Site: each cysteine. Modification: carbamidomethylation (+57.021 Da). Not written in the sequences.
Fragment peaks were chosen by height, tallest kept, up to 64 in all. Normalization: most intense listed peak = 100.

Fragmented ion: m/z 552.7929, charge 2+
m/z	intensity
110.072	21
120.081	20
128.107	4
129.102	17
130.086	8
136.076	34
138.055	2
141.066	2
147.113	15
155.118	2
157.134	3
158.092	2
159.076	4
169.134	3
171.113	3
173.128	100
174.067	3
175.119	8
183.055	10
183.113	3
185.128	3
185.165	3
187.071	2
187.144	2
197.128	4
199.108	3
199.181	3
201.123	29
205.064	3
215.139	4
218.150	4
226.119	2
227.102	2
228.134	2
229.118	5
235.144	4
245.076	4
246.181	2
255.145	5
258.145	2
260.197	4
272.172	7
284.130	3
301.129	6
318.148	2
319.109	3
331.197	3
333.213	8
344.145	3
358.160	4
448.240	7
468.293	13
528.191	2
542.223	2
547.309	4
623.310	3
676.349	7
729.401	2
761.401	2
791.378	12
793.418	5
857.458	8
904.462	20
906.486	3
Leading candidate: TVLDEVDSVK - 0.99
Modifications: none | Theoretical neutral mass: 1103.5710 Da | Precursor error: +0.2 ppm | Measured neutral mass: 1103.571 Da
Marked peaks: 173.128 -> a2 | 201.123 -> b2 | 904.462 -> y8 | 129.102 -> y1-H2O | 147.113 -> y1 | 791.378 -> y7 | 130.086 -> y1-NH3 | 333.213 -> y3 | 448.240 -> y4 | 676.349 -> y6 | 229.118 -> int LD | 358.160 -> int LDE | 245.076 -> int DE | 547.309 -> y5 | 183.113 -> b2-H2O | 344.145 -> int DEV | 246.181 -> y2

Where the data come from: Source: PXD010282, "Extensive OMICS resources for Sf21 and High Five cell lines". The study's record names Spodoptera frugiperda and Trichoplusia ni. Experimental condition: strain: Sf21; material: cells; extract: tryptic peptides, high pH reversed-phase prefractionated; method: MaxQuant Andromeda peak list, HCD FTMS. Digestion: trypsin. Peaks come from MaxQuant's processed lists, in which most multiply charged fragments are given as 1+.